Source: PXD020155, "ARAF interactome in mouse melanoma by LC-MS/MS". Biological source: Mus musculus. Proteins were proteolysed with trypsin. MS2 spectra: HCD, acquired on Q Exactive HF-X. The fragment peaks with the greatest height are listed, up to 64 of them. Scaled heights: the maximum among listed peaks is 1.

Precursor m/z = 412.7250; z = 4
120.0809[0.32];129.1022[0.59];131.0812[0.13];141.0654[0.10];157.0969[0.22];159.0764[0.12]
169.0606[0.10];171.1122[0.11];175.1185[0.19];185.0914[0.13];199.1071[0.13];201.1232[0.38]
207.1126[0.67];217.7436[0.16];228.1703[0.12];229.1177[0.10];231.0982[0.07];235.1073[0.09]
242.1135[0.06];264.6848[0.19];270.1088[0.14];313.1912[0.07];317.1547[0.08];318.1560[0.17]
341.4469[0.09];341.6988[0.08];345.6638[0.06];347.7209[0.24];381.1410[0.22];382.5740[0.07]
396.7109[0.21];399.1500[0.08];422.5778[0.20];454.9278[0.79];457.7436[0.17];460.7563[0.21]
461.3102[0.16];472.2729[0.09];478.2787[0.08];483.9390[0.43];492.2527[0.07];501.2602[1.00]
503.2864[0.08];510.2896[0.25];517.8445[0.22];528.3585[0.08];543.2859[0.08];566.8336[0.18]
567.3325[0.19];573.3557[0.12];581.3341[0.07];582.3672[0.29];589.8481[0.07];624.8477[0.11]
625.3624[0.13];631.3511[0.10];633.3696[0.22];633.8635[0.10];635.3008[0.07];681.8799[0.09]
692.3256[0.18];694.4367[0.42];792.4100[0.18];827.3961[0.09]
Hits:
1. VEGTEIVKPS[+79.9663]PKRK (almost certain, 98%)
PTMs: phosphorylation on S10; Calculated mass: 1646.8757 Da; Explained intensity: 53%; Bonds covered: 9 of 13; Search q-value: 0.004; From protein: E3 ubiquitin-protein ligase RBBP6 (Rbbp6, P97868); Residues: 1170-1183; Precursor neutral mass: 1646.871 Da; Order taken from the database: V1-E2, P9-S10, P11-R13
Peak assignments: 528.3585 (y4), 264.6848 (y4^2+), 792.4100 (y6 +PS[+79.9663]), 396.7109 (y6^2+), 460.7563 (y7^2+ +K), 510.2896 (y8^2+ +V), 566.8336 (y9^2+ +I), 631.3511 (y10^2+ +E), 681.8799 (y11^2+ +T), 454.9278 (y11^3+), 229.1177 (b2 +VE), 501.2602 (b13^3+), 129.1022 (y1-18), 694.4367 (y6-98), 347.7209 (y6-98^2+), 461.3102 (y8-98^2+), 517.8445 (y9-98^2+), 582.3672 (y10-98^2+), 201.1232 (a2), 131.0812 (internal GT-28), 141.0654 (internal GT-18), 159.0764 (internal GT), 228.1703 (internal VK), 231.0982 (internal TE), 567.3325 (y9^2+ isotope)